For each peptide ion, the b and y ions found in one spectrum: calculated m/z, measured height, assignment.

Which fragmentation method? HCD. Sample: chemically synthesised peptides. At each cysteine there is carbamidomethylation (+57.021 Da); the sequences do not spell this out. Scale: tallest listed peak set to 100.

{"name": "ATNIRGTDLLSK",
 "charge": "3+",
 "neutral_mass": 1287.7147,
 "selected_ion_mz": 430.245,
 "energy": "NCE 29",
 "msms": [[147.113, 18, "y1"], [173.092, 17, "b2"], [234.145, 36, "y2"], [347.229, 8, "y3"], [445.259, 5, "y8(2+)"], [460.313, 12, "y4"], [501.801, 17, "y9(2+)"], [558.822, 100, "y10(2+)"], [575.340, 3, "y5"], [609.346, 66, "y11(2+)"], [733.409, 3, "y7"], [829.416, 2, "b8"], [942.500, 3, "b9"]]}

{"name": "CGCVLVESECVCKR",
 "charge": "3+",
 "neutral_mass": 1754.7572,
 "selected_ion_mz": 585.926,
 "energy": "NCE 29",
 "msms": [[175.119, 8, "y1"], [218.059, 27, "b2"], [303.214, 3, "y2"], [361.675, 8, "y5(2+)"], [378.090, 44, "b3"], [426.197, 3, "y6(2+)"], [463.245, 16, "y3"], [469.713, 26, "y7(2+)"], [477.158, 13, "b4"], [534.234, 33, "y8(2+)"], [562.313, 9, "y4"], [583.768, 60, "y9(2+)"], [590.242, 14, "b5"], [640.310, 100, "y10(2+)"], [689.311, 6, "b6"], [689.844, 49, "y11(2+)"], [722.344, 22, "y5"], [769.860, 37, "y12(2+)"], [798.371, 36, "y13(2+)"], [818.354, 3, "b7"], [851.386, 15, "y6"], [938.418, 33, "y7"], [1067.461, 32, "y8"], [1166.529, 12, "y9"], [1279.613, 5, "y10"]]}

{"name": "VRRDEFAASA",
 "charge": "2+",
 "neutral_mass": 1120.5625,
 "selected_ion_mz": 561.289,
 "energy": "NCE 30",
 "msms": [[177.087, 83, "y2"], [248.124, 15, "y3"], [319.161, 6, "y4"], [328.677, 57, "b5(2+)"], [402.212, 33, "b6(2+)"], [412.278, 9, "b3"], [437.730, 52, "b7(2+)"], [466.230, 6, "y5"], [473.249, 100, "b8(2+)"], [511.754, 6, "y9(2+)"], [516.765, 72, "b9(2+)"], [527.305, 34, "b4"], [595.272, 12, "y6"], [866.400, 10, "y8"]]}

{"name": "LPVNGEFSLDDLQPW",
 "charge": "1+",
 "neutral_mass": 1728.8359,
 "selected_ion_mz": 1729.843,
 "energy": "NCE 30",
 "msms": [[205.097, 32, "y1"], [211.144, 34, "b2"], [302.150, 84, "y2"], [310.213, 24, "b3"], [424.255, 44, "b4"], [481.277, 30, "b5"], [610.320, 100, "b6"], [757.388, 38, "b7"], [844.420, 52, "b8"], [973.463, 16, "y8"], [1072.531, 60, "b10"], [1187.558, 88, "b11"], [1300.642, 42, "b12"], [1428.701, 22, "b13"]]}

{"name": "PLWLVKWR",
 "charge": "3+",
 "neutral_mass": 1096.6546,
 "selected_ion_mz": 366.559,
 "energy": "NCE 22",
 "msms": [[175.119, 5, "y1"], [211.144, 12, "b2"], [245.150, 9, "y3(2+)"], [294.684, 3, "y4(2+)"], [351.227, 8, "y5(2+)"], [361.198, 43, "y2"], [397.223, 23, "b3"], [444.266, 76, "y6(2+)"], [489.293, 54, "y3"], [500.808, 100, "y7(2+)"], [510.307, 32, "b4"], [588.362, 25, "y4"], [609.376, 4, "b5"], [701.446, 27, "y5"], [887.525, 2, "y6"]]}

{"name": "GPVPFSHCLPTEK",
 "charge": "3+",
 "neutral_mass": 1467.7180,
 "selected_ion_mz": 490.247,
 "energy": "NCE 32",
 "msms": [[147.113, 9, "y1"], [155.081, 74, "b2"], [254.150, 10, "b3"], [276.155, 6, "y2"], [377.203, 3, "y3"], [442.718, 8, "y7(2+)"], [474.256, 22, "y4"], [486.234, 14, "y8(2+)"], [559.769, 14, "y9(2+)"], [587.340, 6, "y5"], [608.295, 100, "y10(2+)"], [657.829, 11, "y11(2+)"], [747.371, 11, "y6"], [884.429, 7, "y7"], [971.461, 16, "y8"], [1118.530, 5, "y9"]]}

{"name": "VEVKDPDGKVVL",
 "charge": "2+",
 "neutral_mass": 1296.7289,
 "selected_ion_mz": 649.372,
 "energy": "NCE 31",
 "msms": [[132.102, 9, "y1"], [229.118, 100, "b2"], [231.170, 25, "y2"], [328.187, 11, "b3"], [456.282, 7, "b4"], [484.756, 22, "b9(2+)"], [485.782, 9, "y9(2+)"], [515.355, 8, "y5"], [534.290, 53, "b10(2+)"], [535.316, 10, "y10(2+)"], [571.309, 47, "b5"], [583.824, 33, "b11(2+)"], [599.838, 5, "y11(2+)"], [727.435, 38, "y7"], [783.388, 18, "b7"], [840.410, 13, "b8"], [842.462, 20, "y8"], [968.505, 26, "b9"], [970.557, 14, "y9"], [1067.573, 15, "b10"], [1069.625, 6, "y10"]]}

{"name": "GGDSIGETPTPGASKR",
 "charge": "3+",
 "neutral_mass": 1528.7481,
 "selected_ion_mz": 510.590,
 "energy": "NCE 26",
 "msms": [[115.050, 3, "b2"], [175.119, 1, "y1"], [230.077, 7, "b3"], [308.182, 13, "y6(2+)"], [317.109, 15, "b4"], [358.706, 2, "y7(2+)"], [407.233, 22, "y8(2+)"], [430.193, 6, "b5"], [457.756, 19, "y9(2+)"], [487.215, 1, "b6"], [518.305, 3, "y5"], [522.278, 5, "y10(2+)"], [550.788, 100, "y11(2+)"], [607.330, 21, "y12(2+)"], [615.357, 24, "y6"], [650.846, 10, "y13(2+)"], [708.360, 4, "y14(2+)"], [716.405, 2, "y7"], [717.305, 1, "b8"], [813.458, 19, "y8"], [914.505, 2, "y9"]]}

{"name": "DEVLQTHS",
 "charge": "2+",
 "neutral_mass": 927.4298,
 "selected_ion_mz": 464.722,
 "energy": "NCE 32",
 "msms": [[243.109, 37, "y2"], [245.077, 100, "b2"], [344.156, 41, "y3"], [472.215, 19, "y4"], [585.299, 54, "y5"], [684.367, 33, "y6"]]}

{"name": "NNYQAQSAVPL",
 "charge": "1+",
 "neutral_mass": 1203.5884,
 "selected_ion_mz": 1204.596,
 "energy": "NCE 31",
 "msms": [[229.093, 84, "b2"], [392.156, 100, "b3"], [520.215, 72, "b4"], [591.252, 81, "b5"], [806.343, 18, "b7"], [877.380, 24, "b8"]]}

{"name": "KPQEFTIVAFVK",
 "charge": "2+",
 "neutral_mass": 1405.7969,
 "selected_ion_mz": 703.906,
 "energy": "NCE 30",
 "msms": [[147.113, 50, "y1"], [226.155, 33, "b2"], [246.181, 46, "y2"], [354.214, 8, "b3"], [393.250, 29, "y3"], [464.287, 25, "y4"], [472.266, 29, "b8(2+)"], [483.256, 4, "b4"], [507.785, 21, "b9(2+)"], [563.355, 12, "y5"], [581.319, 4, "b10(2+)"], [630.325, 4, "b5"], [639.858, 100, "y11(2+)"], [731.372, 4, "b6"], [777.487, 12, "y7"], [844.456, 33, "b7"], [924.555, 21, "y8"], [943.525, 21, "b8"], [1014.562, 58, "b9"], [1053.598, 29, "y9"], [1161.630, 50, "b10"], [1181.656, 21, "y10"], [1260.699, 17, "b11"], [1278.709, 33, "y11"]]}

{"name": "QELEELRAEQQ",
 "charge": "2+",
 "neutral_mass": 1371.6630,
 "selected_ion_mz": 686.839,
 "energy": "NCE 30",
 "msms": [[147.076, 100, "y1"], [258.108, 52, "b2"], [275.135, 13, "y2"], [371.193, 12, "b3"], [613.804, 9, "b10(2+)"], [631.316, 19, "y5"], [744.400, 24, "y6"], [873.442, 29, "y7"], [1002.485, 39, "y8"], [1098.543, 16, "b9"], [1115.569, 48, "y9"], [1226.601, 16, "b10"]]}

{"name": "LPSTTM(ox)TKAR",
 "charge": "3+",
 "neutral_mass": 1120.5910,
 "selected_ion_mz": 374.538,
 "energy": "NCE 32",
 "msms": [[175.119, 70, "y1"], [211.144, 9, "b2"], [238.153, 5, "y4(2+)"], [246.156, 33, "y2"], [311.671, 11, "y5(2+)"], [362.195, 48, "y6(2+)"], [374.251, 31, "y3"], [412.718, 55, "y7(2+)"], [438.728, 13, "b8(2+)"], [456.234, 100, "y8(2+)"], [475.299, 58, "y4"], [504.761, 28, "y9(2+)"], [622.334, 34, "y5"], [723.382, 41, "y6"], [824.429, 13, "y7"], [911.461, 25, "y8"]]}